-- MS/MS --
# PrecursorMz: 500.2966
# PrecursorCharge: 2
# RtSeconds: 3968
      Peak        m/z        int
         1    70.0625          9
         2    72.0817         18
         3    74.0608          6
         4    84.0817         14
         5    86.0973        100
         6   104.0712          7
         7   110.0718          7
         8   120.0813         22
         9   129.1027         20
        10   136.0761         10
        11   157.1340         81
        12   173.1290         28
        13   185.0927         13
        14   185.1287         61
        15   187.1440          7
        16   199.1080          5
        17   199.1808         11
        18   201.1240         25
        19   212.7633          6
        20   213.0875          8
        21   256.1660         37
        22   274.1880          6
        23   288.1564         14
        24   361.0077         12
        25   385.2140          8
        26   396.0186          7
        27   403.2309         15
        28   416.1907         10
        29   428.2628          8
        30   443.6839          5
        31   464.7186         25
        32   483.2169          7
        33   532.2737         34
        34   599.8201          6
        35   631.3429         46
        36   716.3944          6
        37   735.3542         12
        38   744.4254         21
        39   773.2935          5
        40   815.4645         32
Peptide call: ALALVEERV
Confidence: 0.99
Formula: C44H78N12O14
Theoretical neutral mass: 998.5760 Da
Precursor mass error: +2.6 ppm
Matched intensity: 58%
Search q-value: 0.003
Source protein: Solute carrier family 4 member 11 (SLC4A11, Q8NBS3)
Peak labels:
m/z 86.0973: immonium L/I
m/z 157.1340: a2
m/z 185.1287: b2
m/z 631.3429: y5
m/z 256.1660: b3
m/z 532.2737: y4
m/z 815.4645: y7
m/z 744.4254: y6
m/z 72.0817: immonium V
m/z 403.2309: y3
m/z 274.1880: y2

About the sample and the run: The material is from Homo sapiens. Sample details: extract: MHC class I immunoprecipitated peptides. These are peptides measured without any protease digest. Spectra were acquired on orbitrap.